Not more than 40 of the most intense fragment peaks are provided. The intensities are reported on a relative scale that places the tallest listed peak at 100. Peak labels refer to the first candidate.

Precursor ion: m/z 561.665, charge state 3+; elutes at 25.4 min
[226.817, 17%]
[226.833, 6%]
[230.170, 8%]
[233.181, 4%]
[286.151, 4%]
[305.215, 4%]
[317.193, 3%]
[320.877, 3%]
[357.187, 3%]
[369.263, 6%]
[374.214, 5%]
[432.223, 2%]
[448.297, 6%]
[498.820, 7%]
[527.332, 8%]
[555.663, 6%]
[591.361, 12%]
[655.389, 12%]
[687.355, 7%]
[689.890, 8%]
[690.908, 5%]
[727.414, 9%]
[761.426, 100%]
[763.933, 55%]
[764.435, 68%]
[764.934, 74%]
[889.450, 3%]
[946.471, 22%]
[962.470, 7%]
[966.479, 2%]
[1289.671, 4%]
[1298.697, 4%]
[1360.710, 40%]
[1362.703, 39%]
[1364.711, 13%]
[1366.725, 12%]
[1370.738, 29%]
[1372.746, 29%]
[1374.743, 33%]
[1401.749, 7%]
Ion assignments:
y3 +AQR: 374.214
y6 +GQQ: 687.355
y8 +TT: 889.450
y9 +G: 946.471
b1^2+ +(tmtpro)-K(tmtpro): 369.263
b3^2+ +GT: 448.297
b4^2+ +T: 498.820
b5^2+ +G: 527.332
b6^2+ +Q: 591.361
b7^2+ +Q: 655.389
b8^2+ +A: 690.908
y2-NH3: 286.151
y3-NH3: 357.187
p-H2O^3+: 555.663
intact tag: 305.215
Suggested sequence: (tmtpro)-K(tmtpro)GTTGQQAQR
How sure: 99%
Close rivals: nothing close
Mods: a TMTpro tag on the N-terminus and a TMTpro tag on K1 | Molecular formula: C58[13C]14H125N19[15N]4O22 | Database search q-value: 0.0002 | From protein: Hypothetical abductin-like protein (Bd0834, Q6MPL5) | Protein positions: 439-448 | Taxon: Bdellovibrio bacteriovorus | Order taken from the database: Q9-R10

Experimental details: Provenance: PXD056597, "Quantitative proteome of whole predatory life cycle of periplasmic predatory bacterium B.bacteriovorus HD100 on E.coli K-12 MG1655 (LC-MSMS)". The biological source of the sample is Bdellovibrio bacteriovorus HD100. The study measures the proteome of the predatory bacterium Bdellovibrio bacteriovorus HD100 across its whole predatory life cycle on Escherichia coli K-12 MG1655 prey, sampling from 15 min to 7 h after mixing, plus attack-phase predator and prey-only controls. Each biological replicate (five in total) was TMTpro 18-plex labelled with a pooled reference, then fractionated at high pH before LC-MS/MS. Sample conditions: strain: HD100 and K-12 MG1655; material: cell pellet; genotype: wild type; medium: Ca/HEPES buffer. Protease for the digest: trypsin. The instrument was Orbitrap Fusion Lumos.